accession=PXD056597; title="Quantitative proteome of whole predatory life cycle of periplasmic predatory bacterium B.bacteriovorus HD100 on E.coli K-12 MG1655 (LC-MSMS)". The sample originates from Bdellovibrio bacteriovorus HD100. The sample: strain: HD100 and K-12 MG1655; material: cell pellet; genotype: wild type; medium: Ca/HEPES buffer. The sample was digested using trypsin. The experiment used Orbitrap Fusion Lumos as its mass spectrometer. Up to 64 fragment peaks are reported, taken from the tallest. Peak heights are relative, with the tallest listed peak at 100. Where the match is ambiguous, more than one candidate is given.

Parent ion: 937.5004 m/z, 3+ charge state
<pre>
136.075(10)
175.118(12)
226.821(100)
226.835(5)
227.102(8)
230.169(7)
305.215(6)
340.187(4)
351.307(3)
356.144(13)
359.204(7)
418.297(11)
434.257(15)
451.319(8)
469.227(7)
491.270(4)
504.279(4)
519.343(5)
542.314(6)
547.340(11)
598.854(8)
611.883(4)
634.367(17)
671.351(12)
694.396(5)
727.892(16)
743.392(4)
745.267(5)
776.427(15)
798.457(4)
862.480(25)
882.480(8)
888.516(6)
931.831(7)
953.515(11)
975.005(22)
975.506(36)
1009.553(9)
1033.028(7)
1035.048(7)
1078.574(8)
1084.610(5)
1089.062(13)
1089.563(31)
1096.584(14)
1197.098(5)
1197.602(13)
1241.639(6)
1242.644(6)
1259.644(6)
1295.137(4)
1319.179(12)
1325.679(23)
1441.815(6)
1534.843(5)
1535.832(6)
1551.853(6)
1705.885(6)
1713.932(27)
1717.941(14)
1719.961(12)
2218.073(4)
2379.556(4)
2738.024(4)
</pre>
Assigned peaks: 175.12: y1 +R; 359.20: y3 +PS; 798.46: y7; 542.31: y10^2 +IAT; 598.85: y11^2 +L; 727.89: y13^2 +EE; 1551.85: y14 +P; 776.43: y14^2; 975.01: y17^2 +FSY; 1089.06: y19^2 +LD; 1197.10: y21^2 +TD; 418.30: b1 +[TMTpro]-L; 519.34: b2 +T; 634.37: b3 +D; 862.48: b5 +LD; 1009.55: b6 +F; 1096.58: b7 +S; 1259.64: b8 +Y; 694.40: y6-17; 882.48: y8-17; 953.52: y9-17; 1078.57: b7-18; 1241.64: b8-18; 931.83: precursor-17^3; 356.14: internal PEE; 469.23: internal PEEL; 136.08: immonium Y; 305.22: whole tag; 975.51: y17^2 iso1; 1089.56: y19^2 iso1; 1242.64: b8-18 iso1
Peptide call: [TMTpro]-LTDLDFSYPEELIATSPVRPSR
Confidence: 99%
Modifications: a TMTpro tag on the N-terminus
Formula: C120[13C]7H201N29[15N]2O40
Explained intensity: 49%
Cleavages seen: 13 of 21
Protein match: S-adenosylmethionine:tRNA ribosyltransferase-isomerase (queA, Q6MKY9)
Position in protein: 3-24
Organism: Bdellovibrio bacteriovorus
Observed mass: 2809.479 Da
Order taken from the database: L4-D5, I13-T15, S16-R19, P20-S21